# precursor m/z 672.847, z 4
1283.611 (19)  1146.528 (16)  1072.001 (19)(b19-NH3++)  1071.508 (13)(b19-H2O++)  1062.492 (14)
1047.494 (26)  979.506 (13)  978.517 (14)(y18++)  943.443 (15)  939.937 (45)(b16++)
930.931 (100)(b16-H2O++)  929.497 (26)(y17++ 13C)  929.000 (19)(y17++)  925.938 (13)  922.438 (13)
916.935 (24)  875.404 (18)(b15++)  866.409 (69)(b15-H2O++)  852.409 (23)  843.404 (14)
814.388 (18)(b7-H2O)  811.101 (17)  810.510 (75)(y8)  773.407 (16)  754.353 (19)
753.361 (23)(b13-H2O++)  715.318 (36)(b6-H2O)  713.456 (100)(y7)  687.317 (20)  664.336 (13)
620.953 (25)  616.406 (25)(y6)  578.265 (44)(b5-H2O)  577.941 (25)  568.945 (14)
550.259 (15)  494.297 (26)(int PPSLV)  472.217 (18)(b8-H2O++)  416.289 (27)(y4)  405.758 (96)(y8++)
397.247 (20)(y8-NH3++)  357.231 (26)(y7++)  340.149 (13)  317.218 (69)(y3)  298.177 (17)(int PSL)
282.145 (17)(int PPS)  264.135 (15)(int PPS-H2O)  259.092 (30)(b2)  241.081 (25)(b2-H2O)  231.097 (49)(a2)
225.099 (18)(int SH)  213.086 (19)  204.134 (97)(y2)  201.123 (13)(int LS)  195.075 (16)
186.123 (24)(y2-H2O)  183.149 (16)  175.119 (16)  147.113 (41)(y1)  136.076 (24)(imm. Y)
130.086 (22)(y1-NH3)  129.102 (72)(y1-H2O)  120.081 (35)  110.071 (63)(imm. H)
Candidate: EELSHHVEVYRSGPEEPPSLVLGK (prob. 90%)
Theoretical neutral mass: 2687.3555 Da | Cleavages seen: 11 of 23 | Order not fixed by the main ion series: L3-H6, E8-E15, S19-L20

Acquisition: The sample: run type: standard. Ion dissociation was performed by HCD. These are synthetic peptides, not a digest.